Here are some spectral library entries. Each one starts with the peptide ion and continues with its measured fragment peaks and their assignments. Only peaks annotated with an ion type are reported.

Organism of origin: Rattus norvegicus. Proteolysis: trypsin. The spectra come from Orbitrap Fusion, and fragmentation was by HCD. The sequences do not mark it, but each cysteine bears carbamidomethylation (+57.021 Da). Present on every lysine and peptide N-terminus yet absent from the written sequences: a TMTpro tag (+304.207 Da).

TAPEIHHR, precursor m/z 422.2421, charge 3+
157.109	8	y1-18
158.093	16	y1-17
175.119	100	y1
225.122	19	y3^2
294.167	4	y2-18
295.152	17	y2-17
305.215	60	intact tag
312.178	38	y2
337.180	3	y5-18^2
378.267	9	a1
406.263	59	b1
432.211	11	y3-17
449.237	29	y3
449.305	13	a2
459.290	23	b2-18
477.300	64	b2
562.323	18	y4
673.356	3	y5-18
675.402	12	a4
691.364	12	y5
703.395	15	b4
788.416	13	y6
Assignment confidence: 0.99

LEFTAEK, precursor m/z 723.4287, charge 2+
120.081	21	immonium F
305.214	87	intact tag
390.303	53	a1
418.298	94	b1
434.293	3	y1-17
451.320	100	y1
519.346	15	a2
547.341	79	b2
562.351	12	y2-18
580.362	32	y2
651.400	34	y3
666.413	14	a3
694.409	42	b3
714.422	4	parent-18^2
734.436	3	y4-18
752.447	29	y4
767.461	9	a4
777.446	17	b4-18
795.458	31	b4
848.484	12	b5-18
866.494	19	b5
881.508	3	y5-18
899.515	21	y5
967.541	8	a6
995.537	26	b6
1010.546	9	y6-18
1028.559	14	y6
Assignment confidence: 0.99

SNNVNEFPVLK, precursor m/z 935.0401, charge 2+
120.081	6	immonium F
169.133	7	internal-PV-28
197.128	10	internal-PV
214.119	3	internal-NV
226.082	3	internal-NE-18
229.093	3	internal-NN
244.093	10	internal-NE
245.128	2	internal-FP
305.214	28	intact tag
310.212	4	internal-PVL
344.196	2	internal-FPV
364.251	7	a1
391.161	4	internal-NEF
392.246	23	b1
451.320	100	y1
478.294	4	a2
488.278	3	b2-18
506.289	21	b2
564.404	60	y2
592.337	12	a3
602.322	2	b3-18
603.305	4	b3-17
620.332	69	b3
663.472	8	y3
691.406	26	a4
701.389	3	b4-18
719.400	46	b4
742.513	3	y4-18
760.525	93	y4
805.447	5	a5
816.416	8	b5-17
833.443	36	b5
907.594	15	y5
944.474	4	b6-18
945.460	11	b6-17
962.485	61	b6
1018.623	3	y6-18
1036.635	4	y6
1081.558	16	a7
1091.542	4	b7-18
1092.527	9	b7-17
1109.554	35	b7
1150.678	6	y7
1189.578	2	b8-17
1277.675	3	a9
1288.645	3	b9-17
1305.673	7	b9
1418.755	2	b10
Assignment confidence: 0.99